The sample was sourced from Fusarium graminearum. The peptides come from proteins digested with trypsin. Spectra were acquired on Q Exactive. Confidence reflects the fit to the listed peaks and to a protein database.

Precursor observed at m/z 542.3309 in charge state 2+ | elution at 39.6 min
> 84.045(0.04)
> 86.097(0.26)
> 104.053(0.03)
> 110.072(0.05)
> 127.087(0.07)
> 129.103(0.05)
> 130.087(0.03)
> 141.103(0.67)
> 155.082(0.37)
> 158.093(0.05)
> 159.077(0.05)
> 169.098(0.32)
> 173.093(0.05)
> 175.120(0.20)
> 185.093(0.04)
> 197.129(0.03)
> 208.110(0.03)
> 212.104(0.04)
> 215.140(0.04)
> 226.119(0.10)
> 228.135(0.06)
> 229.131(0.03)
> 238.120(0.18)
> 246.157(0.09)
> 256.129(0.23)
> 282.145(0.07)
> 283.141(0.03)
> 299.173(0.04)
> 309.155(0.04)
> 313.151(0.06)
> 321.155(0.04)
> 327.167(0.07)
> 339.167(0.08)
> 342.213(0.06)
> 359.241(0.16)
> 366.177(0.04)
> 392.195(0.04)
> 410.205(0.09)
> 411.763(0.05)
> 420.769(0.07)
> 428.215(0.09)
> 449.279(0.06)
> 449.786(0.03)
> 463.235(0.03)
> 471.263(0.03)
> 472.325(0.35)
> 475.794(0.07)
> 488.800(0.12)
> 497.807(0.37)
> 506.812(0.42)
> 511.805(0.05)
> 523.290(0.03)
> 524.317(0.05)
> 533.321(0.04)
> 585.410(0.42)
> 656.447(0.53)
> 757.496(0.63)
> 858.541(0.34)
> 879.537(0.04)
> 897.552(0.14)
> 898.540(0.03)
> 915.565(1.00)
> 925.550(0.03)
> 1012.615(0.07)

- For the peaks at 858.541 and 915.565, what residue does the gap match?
  Observed difference: 57.024. Matching residue: glycine (G). Residue mass: 57.021.

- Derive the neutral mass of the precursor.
  Neutral mass = 2 × (m/z − 1.00728) = 1082.647 Da.

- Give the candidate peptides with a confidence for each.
  - APGTTAILLAR (99%)

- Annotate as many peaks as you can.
  * 175.120 = y1 +R
* 246.157 = y2 +A
* 359.241 = y3 +L
* 472.325 = y4 +L
* 585.410 = y5 +I
* 656.447 = y6 +A
* 757.496 = y7 +T
* 858.541 = y8 +T
* 915.565 = y9 +G
* 1012.615 = y10 +P
* 506.812 = y10++
* 169.098 = b2 +AP
* 226.119 = b3 +G
* 327.167 = b4 +T
* 428.215 = b5 +T
* 158.093 = y1-NH3
* 229.131 = y2-NH3
* 342.213 = y3-NH3
* 420.769 = y8-H2O++
* 897.552 = y9-H2O
* 898.540 = y9-NH3
* 449.279 = y9-H2O++
* 497.807 = y10-H2O++
* 208.110 = b3-H2O
* 309.155 = b4-H2O
* 410.205 = b5-H2O
* 141.103 = a2
* 299.173 = a4
* 533.321 = p-H2O++
* 127.087 = PG-CO internal
* 155.082 = PG internal
* 159.077 = GT internal
* 173.093 = TA internal
* 238.120 = PGT-H2O internal
* 256.129 = PGT internal
* 86.097 = imm(L/I)

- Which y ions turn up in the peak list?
  y1, y2, y3, y4, y5, y6, y7, y8, y9 and y10.